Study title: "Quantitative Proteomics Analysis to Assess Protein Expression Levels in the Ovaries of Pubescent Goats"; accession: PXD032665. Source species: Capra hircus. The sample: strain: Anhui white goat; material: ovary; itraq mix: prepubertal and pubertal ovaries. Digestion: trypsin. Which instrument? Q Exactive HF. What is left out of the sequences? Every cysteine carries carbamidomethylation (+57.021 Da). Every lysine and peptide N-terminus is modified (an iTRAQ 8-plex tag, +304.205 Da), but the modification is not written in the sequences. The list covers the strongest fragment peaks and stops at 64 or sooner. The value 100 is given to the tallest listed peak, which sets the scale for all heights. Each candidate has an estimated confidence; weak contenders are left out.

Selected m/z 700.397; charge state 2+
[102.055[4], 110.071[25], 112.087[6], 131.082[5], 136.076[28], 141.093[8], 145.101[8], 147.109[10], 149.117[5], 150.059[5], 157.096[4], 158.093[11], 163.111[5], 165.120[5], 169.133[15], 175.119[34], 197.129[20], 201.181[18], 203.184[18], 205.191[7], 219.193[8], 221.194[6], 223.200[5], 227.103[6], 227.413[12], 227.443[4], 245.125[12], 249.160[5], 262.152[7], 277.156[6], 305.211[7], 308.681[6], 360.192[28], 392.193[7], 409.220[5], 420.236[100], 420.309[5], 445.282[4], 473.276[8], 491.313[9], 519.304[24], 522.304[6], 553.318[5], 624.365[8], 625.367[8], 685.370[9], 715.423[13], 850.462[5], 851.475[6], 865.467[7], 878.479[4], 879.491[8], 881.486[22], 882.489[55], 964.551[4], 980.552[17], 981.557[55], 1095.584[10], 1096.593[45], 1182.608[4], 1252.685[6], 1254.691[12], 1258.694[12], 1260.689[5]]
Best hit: DVPVYLFSR (99%)
Explained intensity: 43%
Cleavages seen: 7 of 8
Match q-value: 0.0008
Neutral mass: 1398.779 Da
Assigned peaks: immonium R-NH3 = 112.087 | immonium Y = 136.076 | y1-NH3 = 158.093 | y1 = 175.119 | y2-NH3 = 245.125 | y2 = 262.152 | tag ion = 305.211 | internal PVY = 360.192 | y3-NH3 = 392.193 | y3 = 409.220 | b1 = 420.236 | internal PVYL = 473.276 | a2 = 491.313 | b2 = 519.304 | y4 = 522.304 | y5 = 685.370 | b4 = 715.423 | b5 = 878.479 | y7 = 881.486 | y8 = 980.552